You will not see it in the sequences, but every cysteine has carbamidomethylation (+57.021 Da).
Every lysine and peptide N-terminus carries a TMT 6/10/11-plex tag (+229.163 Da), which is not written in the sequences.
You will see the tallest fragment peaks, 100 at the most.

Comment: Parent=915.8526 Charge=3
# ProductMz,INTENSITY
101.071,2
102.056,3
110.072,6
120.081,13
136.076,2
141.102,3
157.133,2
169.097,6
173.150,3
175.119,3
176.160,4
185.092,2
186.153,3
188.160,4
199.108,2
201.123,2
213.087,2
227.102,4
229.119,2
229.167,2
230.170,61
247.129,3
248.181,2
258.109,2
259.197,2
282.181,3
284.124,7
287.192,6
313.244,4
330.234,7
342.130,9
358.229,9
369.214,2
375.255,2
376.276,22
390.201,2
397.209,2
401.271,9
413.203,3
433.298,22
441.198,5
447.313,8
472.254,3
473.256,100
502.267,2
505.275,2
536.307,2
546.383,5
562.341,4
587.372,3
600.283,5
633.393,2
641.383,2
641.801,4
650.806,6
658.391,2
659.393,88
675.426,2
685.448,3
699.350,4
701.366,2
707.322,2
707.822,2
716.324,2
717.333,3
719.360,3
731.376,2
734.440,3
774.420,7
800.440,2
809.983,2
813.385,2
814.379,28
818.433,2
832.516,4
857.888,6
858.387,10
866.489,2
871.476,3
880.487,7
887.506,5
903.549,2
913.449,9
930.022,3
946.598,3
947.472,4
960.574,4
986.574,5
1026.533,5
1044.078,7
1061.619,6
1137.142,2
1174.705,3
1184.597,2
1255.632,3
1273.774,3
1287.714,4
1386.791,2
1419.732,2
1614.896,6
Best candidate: GADPEDVITGAFKVLDPEGK
Conf.: 99%
Alternative assignments: -
PTMs: only the fixed ones
Formula: C115[13C]12H204N25[15N]3O38
Monoisotopic mass: 2744.5205 Da
Precursor mass error: +5.6 ppm
Share of listed intensity explained: 70%
Bonds covered: 17 of 19
Precursor neutral mass: 2744.536 Da
Order not fixed by the main ion series: P4-E5, F12-K13
Peak identities: [(376.276, "y1+"), (433.298, "y2+"), (562.341, "y3+"), (659.393, "y4+"), (774.420, "y5+"), (887.506, "y6+"), (986.574, "y7+"), (809.983, "y11++"), (1137.142, "y17++"), (287.192, "b1+"), (358.229, "b2+"), (473.256, "b3+"), (699.350, "b5+"), (814.379, "b6+"), (913.449, "b7+"), (1026.533, "b8+"), (1184.597, "b10+"), (1255.632, "b11+"), (880.487, "b13++"), (930.022, "b14++"), (1044.078, "b16++"), (641.383, "y4-H2O+"), (871.476, "b13-H2O++"), (259.197, "a1+"), (330.234, "a2+"), (185.092, "internal DP-CO"), (199.108, "internal PE-CO"), (201.123, "internal LD-CO"), (213.087, "internal DP"), (227.102, "internal PE"), (229.119, "internal LD"), (284.124, "internal ADP"), (342.130, "internal DPE"), (441.198, "internal PEDV"), (633.393, "internal GAFK"), (685.448, "internal KVLD"), (102.056, "E immonium"), (120.081, "F immonium"), (230.170, "tag ion")]

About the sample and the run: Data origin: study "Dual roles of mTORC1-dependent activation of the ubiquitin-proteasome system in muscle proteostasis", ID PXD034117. Origin (species): Mus musculus. The proteins had been digested by trypsin. Instrument: Q Exactive HF.